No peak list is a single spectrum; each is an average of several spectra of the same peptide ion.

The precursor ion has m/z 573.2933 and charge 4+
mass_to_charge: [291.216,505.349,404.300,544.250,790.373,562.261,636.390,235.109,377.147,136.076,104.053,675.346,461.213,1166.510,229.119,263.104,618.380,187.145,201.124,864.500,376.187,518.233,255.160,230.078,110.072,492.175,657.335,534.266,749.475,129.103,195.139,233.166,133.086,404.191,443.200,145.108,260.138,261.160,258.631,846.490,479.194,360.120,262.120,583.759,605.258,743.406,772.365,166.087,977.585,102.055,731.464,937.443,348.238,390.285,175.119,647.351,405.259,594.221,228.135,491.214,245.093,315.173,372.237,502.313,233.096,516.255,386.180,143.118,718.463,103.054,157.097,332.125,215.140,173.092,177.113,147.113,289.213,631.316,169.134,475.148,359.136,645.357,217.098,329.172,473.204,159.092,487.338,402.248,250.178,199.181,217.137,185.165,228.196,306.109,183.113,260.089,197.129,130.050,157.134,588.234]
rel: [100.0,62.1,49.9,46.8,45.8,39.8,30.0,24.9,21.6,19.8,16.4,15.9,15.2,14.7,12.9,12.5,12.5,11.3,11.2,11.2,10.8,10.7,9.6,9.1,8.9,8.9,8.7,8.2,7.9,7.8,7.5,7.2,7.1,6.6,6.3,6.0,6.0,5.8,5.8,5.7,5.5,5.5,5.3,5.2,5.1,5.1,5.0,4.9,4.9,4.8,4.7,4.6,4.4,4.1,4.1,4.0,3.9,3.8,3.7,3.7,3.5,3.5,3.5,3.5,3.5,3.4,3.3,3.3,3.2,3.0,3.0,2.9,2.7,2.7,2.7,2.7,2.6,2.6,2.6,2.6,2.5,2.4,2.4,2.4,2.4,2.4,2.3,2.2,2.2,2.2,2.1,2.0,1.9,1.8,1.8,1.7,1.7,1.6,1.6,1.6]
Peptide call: [+144.1021]-DGSGTIDFNDFLDIMTIK[+144.1021] (near certain, 99%)
PTMs: an iTRAQ 4-plex tag on the N-terminus and an iTRAQ 4-plex tag on K18
Elemental formula: C96[13C]6H160N22[15N]2O33S
Calculated mass: 2289.1442 Da
Intensity explained: 76%
Cleavages seen: 15 of 17
Peaks accounted for:
- 291.22: y1
- 505.35: y3
- 404.30: y2
- 544.25: b5-H2O
- 790.37: b7
- 562.26: b5
- 636.39: y4
- 235.11: int(DF-CO)
- 377.15: int(DFN)
- 104.05: immonium M
- 675.35: b6
- 461.21: b4
- 1166.51: b10
- 229.12: int(ID)
- 263.10: int(DF)
- 618.38: y4-H2O
- 187.15: int(TI-CO)
- 201.12: int(ID-CO)
- 864.50: y6
- 376.19: int(IDF)
- 230.08: int(ND)
- 492.18: int(DFND)
- 657.34: b6-H2O
- 534.27: a5
- 749.48: y5
- 233.17: int(FL-CO)
- 404.19: b3
- 443.20: b4-H2O
- 145.11: tag ion
- 260.14: b1
- 261.16: int(FL)
- 846.49: y6-H2O
- 262.12: int(FN)
- 772.37: b7-H2O
- 977.59: y7
- 731.46: y5-H2O
- 937.44: b8
- 647.35: a6
- 491.21: int(DFLD)
- 233.10: int(MT)
- 386.18: b3-H2O
- 215.14: int(TI)
- 487.34: y3-H2O
- 197.13: int(TI-H2O)

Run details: Sampled organism(s): Plasmodium falciparum. Fragmented using HCD.